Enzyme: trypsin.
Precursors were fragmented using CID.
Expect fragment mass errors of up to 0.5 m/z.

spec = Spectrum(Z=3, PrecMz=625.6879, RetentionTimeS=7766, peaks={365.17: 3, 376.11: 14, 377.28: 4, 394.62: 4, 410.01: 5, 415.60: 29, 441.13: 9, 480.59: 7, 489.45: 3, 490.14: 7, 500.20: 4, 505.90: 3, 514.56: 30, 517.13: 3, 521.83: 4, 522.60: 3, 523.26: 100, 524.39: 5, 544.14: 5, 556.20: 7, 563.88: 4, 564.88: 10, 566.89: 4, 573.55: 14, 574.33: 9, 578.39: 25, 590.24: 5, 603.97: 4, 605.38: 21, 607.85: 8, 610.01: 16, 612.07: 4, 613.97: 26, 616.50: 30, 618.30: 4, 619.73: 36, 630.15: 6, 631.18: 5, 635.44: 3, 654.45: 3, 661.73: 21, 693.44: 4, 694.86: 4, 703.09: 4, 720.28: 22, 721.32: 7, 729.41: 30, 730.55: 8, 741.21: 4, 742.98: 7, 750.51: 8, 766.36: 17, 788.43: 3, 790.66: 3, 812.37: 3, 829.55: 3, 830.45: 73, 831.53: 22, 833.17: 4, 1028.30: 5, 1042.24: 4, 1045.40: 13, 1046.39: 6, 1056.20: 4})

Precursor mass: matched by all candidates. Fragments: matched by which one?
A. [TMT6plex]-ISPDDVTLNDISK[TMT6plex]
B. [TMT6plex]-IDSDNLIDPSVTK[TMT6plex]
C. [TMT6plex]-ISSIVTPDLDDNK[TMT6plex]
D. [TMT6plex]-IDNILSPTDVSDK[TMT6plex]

[TMT6plex]-ISSIVTPDLDDNK[TMT6plex], option C.

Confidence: near certain, 99%
Peak assignments:
y7 2+ 523.26
b6 830.45
precursor-H2O 3+ 619.73
b5 729.41
b6 2+ 415.60
b9 2+ 578.39
b6 iso1 831.53
y4 720.28
y3 605.38
y8 2+ 573.55
y1 376.11
y7 1045.40
y8-H2O 2+ 564.88
b5 iso1 730.55
y4 iso1 721.32
y7 iso1 1046.39
y1 iso1 377.28